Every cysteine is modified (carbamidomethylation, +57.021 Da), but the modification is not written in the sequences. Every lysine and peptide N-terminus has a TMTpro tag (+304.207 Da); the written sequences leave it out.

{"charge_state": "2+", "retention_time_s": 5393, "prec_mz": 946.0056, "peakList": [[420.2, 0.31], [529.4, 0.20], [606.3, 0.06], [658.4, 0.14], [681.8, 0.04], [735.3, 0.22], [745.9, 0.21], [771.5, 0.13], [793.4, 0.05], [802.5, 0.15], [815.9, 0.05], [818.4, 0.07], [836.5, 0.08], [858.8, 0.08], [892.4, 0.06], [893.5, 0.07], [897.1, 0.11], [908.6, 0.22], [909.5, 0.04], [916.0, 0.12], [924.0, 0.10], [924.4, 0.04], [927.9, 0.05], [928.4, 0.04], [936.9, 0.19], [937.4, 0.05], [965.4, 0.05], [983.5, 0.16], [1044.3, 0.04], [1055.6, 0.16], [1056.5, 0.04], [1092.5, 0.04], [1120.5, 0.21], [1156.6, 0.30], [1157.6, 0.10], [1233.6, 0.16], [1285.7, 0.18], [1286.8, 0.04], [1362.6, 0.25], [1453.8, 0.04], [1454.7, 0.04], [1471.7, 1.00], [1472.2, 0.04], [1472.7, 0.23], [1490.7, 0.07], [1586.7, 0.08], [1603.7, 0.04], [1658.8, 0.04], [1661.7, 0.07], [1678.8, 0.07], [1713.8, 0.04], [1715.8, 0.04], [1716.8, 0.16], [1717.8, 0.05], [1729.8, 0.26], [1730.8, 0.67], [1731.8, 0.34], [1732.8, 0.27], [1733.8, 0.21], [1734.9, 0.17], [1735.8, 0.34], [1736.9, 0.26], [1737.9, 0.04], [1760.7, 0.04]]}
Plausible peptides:
- DWETFHIEQLLR 99%
Modified residues: only the fixed ones
Elemental formula: C81[13C]7H132N20[15N]2O24
Intensity explained: 57%
Bonds covered: 11 of 11
From protein: Acyl-CoA:diacylglycerol acyltransferase (KY5_0218c, A0A291Q153)
Location: 145-156
Residues the ladder does not order: none
Assignments:
1471.7 y11
420.2 b1
1156.6 y9
1362.6 b8
735.3 b3
908.6 y7
745.9 b9++
1120.5 b6
529.4 y4
936.9 prec-H2O++
1285.7 y10
983.5 b5
1233.6 b7
1716.8 b11
1055.6 y8
802.5 b10++
658.4 y5
771.5 y6
1157.6 y9 iso1
858.8 b11++
836.5 b4
1586.7 b10-NH3
1490.7 b9
818.4 b4-H2O
606.3 b2
1717.8 b11 iso1
965.4 b5-H2O
1286.8 y10 iso1
1603.7 b10
1453.8 y11-H2O
909.5 y7 iso1
1056.5 y8 iso1
681.8 b8++
1092.5 a6

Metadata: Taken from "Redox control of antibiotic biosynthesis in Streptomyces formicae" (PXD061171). Sampled organism(s): Streptomyces formicae. Sample details: material: whole-cell biomass; medium: SFM agar; time: 5 days growth. enzyme=trypsin. Spectra were acquired by CID fragmentation; the instrument was Orbitrap Eclipse. Fragments were measured at unit resolution, so match them within 0.5 m/z.